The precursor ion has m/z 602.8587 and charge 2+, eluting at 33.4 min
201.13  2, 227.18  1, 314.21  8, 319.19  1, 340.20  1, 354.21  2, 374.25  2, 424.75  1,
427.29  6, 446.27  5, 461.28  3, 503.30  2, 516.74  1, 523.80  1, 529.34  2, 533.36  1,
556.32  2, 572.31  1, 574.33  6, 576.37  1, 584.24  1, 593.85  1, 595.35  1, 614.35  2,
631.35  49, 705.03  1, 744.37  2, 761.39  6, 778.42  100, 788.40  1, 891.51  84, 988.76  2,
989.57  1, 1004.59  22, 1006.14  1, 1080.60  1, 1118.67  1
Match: SLIIFGQGLTR
Match probability: 99%
Modified residues: none
Elemental formula: C55H93N15O15
Calculated monoisotopic mass: 1203.6976 Da
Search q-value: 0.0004
Neutral mass: 1203.703 Da
What each peak is: 227.18 [int. LI] | 314.21 [b3] | 374.25 [int. IIF] | 427.29 [b4] | 446.27 [y4] | 556.32 [y5-H2O] | 574.33 [y5] | 593.85 [prec-H2O 2+] | 631.35 [y6] | 761.39 [y7-NH3] | 778.42 [y7] | 891.51 [y8] | 1004.59 [y9]

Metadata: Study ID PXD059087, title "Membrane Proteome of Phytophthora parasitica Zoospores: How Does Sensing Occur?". The sample comes from Phytophthora nicotianae. Proteolysis was carried out with trypsin. Instrument used: timsTOF Pro.